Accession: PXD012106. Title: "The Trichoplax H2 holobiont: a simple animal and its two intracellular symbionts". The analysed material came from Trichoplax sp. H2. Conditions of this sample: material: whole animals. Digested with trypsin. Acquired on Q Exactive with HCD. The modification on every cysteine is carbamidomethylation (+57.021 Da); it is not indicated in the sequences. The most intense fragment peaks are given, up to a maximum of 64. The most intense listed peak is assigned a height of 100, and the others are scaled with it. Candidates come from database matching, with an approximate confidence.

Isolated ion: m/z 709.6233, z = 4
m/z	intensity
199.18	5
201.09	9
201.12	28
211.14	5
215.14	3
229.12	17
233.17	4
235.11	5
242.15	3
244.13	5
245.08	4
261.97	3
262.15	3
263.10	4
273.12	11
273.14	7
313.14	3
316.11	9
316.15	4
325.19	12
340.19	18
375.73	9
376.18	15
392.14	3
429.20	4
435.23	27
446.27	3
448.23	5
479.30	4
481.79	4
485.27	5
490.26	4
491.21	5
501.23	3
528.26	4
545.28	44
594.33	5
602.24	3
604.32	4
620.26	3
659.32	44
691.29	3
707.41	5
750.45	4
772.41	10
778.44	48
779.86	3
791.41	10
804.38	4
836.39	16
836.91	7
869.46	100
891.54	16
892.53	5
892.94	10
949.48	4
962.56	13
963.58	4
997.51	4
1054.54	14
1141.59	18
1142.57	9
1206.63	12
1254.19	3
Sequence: AIDKGPPVLAEDFLDISGQPINPWSR - 0.99
Formula: C129H199N33O39; Calculated mass: 2834.4603 Da; Precursor mass error: +1.3 ppm; Bonds covered: 15 of 25; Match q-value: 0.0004; Measured neutral mass: 2834.464 Da; Stretches of unproven order: A1-G5, E11-D12, F13-D15, I16-S17, S25-R26
Annotation: y2 (262.15) | y3 (448.23) | y4 (545.28) | y4^2 (273.14) | y5 (659.32) | y6 (772.41) | y7 (869.46) | y7^2 (435.23) | y8 (997.51) | y9 (1054.54) | b5 (485.27) | b7^2 (340.19) | b8 (778.44) | b9^2 (446.27) | b10 (962.56) | b10^2 (481.79) | b12 (1206.63) | b15^2 (791.41) | y4-NH3 (528.26) | y8-H2O^2 (490.26) | a8 (750.45) | internal AE (201.09) | internal IS (201.12) | internal PI (211.14) | internal ID (229.12) | internal DF-CO (235.11) | internal DK (244.13) | internal ED (245.08) | internal DF (263.10) | internal SGQ (273.12) | internal AED (316.11) | internal DIS (316.15) | internal PIN (325.19) | internal DFL (376.18) | internal EDF (392.14) | internal LAED (429.20) | internal DFLD (491.21)